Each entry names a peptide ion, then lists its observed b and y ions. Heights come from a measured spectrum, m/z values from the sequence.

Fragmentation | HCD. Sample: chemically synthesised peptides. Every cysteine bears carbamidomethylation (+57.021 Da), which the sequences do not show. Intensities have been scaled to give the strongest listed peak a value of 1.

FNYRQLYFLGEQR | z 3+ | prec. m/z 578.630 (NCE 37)
175.119 : 0.16 y1 | 262.119 : 0.08 b2 | 291.145 : 0.02 b4^2 | 301.666 : 0.02 y5^2 | 303.178 : 0.38 y2 | 355.174 : 0.04 b5^2
432.220 : 0.06 y3 | 456.732 : 0.02 y7^2 | 489.242 : 1.00 y4 | 581.283 : 0.11 b4 | 602.326 : 0.63 y5 | 655.354 : 0.04 y10^2
709.342 : 0.22 b5 | 736.886 : 0.14 y11^2 | 749.394 : 0.57 y6 | 793.907 : 0.12 y12^2 | 822.426 : 0.36 b6 | 912.457 : 0.16 y7
985.489 : 0.33 b7 | 1025.542 : 0.02 y8 | 1132.557 : 0.12 b8 | 1153.600 : 0.02 y9

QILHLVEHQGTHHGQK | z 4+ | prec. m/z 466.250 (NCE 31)
147.113 : 0.53 y1 | 235.130 : 1.00 y4^2 | 242.150 : 0.22 b2 | 275.171 : 0.05 y2 | 303.659 : 0.08 y5^2 | 332.193 : 0.78 y3
343.837 : 0.27 y9^3 | 382.694 : 0.34 y7^2 | 419.874 : 0.05 y11^3 | 446.723 : 0.20 y8^2 | 457.569 : 0.29 y12^3 | 469.252 : 0.79 y4
485.777 : 0.10 b8^2 | 492.293 : 0.08 b4 | 503.255 : 0.77 y13^3 | 515.252 : 0.73 y9^2 | 529.943 : 0.08 b14^3 | 540.950 : 0.37 y14^3
572.629 : 0.11 b15^3 | 579.774 : 0.42 y10^2 | 629.308 : 0.64 y11^2 | 685.850 : 0.68 y12^2 | 707.358 : 0.10 y6 | 754.379 : 0.09 y13^2
764.380 : 0.38 y7 | 892.438 : 0.11 y8

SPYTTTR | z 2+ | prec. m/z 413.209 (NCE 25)
175.119 : 0.03 y1 | 185.092 : 0.27 b2 | 276.167 : 0.03 y2 | 321.166 : 0.07 y5^2 | 348.155 : 0.06 b3 | 369.693 : 0.95 y6^2
377.214 : 0.23 y3 | 449.203 : 0.02 b4 | 478.262 : 0.69 y4 | 641.325 : 1.00 y5 | 651.298 : 0.01 b6 | 738.378 : 0.07 y6